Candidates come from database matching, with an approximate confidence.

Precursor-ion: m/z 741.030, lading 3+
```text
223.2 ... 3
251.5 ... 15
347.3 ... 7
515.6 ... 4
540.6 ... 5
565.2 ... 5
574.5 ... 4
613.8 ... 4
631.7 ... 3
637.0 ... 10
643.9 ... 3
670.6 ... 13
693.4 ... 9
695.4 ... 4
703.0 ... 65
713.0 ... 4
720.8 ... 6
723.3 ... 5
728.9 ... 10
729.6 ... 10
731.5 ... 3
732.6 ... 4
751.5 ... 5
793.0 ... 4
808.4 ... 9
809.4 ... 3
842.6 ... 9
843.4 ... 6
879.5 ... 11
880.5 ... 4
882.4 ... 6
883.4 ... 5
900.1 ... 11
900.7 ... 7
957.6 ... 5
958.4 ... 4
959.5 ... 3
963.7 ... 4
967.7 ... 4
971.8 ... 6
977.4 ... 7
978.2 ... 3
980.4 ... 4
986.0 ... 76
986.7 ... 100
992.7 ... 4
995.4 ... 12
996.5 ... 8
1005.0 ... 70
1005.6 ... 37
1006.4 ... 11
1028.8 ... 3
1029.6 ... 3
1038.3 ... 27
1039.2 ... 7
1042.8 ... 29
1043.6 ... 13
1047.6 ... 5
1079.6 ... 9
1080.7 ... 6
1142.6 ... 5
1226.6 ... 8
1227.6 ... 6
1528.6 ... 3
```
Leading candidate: HLGDDVNMLFSLADKTTTDK - 99%
Mods: none
Formula: C95H153N25O34S
Calculated mass: 2220.0732 Da
Matched intensity: 41%
Backbone bonds with an ion: 16 of 19
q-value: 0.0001
Residues the ladder does not order: L12-A13
Assigned peaks:
a2+	223.2
y6++	347.3
y10++	540.6
y5+	565.2
y11++	613.8
y12++	670.6
y6+	693.4
a7+	723.3
b7+	751.5
y14++	793.0
y7+	808.4
y7+ M+1	809.4
y15++	842.6
y8+ or b16++	879.5
b8+	882.4
y16++	900.1
y17++	957.6
b18++	980.4
y18++	986.0
y9+	992.7
b9+	995.4
b9+ M+1	996.5
b19++	1038.3
y19++	1042.8
y10+	1079.6
y10+ M+1	1080.7
b10+	1142.6
y11+	1226.6
y11+ M+1	1227.6
b14+	1528.6

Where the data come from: Organisms in this study: Bathymodiolus thermophilus and Bathymodiolus azoricus. Sample details: material: gill tissue. Proteins were cut into peptides with trypsin. Fragment tolerance: 0.5 m/z.